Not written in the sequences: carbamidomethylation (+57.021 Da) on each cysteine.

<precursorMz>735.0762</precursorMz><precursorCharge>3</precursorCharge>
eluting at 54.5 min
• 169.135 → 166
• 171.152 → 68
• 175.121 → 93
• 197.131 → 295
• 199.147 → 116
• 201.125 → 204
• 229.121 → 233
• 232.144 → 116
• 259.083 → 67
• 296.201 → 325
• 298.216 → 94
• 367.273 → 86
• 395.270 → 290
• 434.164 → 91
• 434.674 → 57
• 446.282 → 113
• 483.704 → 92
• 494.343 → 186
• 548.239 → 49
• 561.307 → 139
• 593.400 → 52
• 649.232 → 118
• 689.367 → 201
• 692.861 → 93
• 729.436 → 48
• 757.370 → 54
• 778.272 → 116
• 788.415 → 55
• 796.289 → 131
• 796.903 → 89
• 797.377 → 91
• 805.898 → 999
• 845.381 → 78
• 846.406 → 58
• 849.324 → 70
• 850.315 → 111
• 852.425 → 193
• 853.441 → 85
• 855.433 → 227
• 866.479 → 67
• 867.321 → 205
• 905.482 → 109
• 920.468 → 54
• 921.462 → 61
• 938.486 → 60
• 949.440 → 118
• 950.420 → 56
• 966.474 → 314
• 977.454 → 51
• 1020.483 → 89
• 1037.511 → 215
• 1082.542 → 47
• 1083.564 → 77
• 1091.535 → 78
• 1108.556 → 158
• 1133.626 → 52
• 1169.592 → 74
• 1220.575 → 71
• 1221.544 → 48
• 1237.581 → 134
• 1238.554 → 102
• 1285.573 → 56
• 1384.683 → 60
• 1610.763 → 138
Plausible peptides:
1. VPVVVVPEGSASDTHEQAILR: very strong, 99%
Modified residues: none | Chemical formula: C96H159N27O32 | Calculated mass: 2202.1644 Da | Explained intensity: 46% | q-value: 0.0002 | Protein: Dolichyl-diphosphooligosaccharide--protein glycosyltransferase subunit 2 (RPN2, P04844) | Residues: 269-289 | Measured neutral mass: 2202.207 Da | Termini: one end was not made by the enzyme | Order not fixed by the main ion series: V1-P2, G9-A11, D13-T14, E16-L20
Fragment ions:
| m/z | ion |
|---|---|
| 175.12 | y1 |
| 729.44 | y6 |
| 866.48 | y7 |
| 1082.54 | y9 |
| 1169.59 | y10 |
| 1384.68 | y13 |
| 692.86 | y13^2+ |
| 757.37 | y14^2+ |
| 1610.76 | y15 |
| 805.90 | y15^2+ |
| 855.43 | y16^2+ |
| 197.13 | b2 |
| 296.20 | b3 |
| 395.27 | b4 |
| 494.34 | b5 |
| 593.40 | b6 |
| 796.90 | y15-H2O^2+ |
| 797.38 | y15-NH3^2+ |
| 846.41 | y16-H2O^2+ |
| 169.14 | a2 |
| 367.27 | a4 |
| 171.15 | internal VV-CO |
| 199.15 | internal VV |
| 298.22 | internal VVV |

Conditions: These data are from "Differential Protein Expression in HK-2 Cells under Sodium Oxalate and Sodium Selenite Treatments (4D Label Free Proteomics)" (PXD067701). The specimen is from Homo sapiens. Conditions of this sample: strain: HK-2; material: cells; treatment: sodium oxalate. Proteins were digested with trypsin. Mass spectrometer Q Exactive, fragmentation HCD.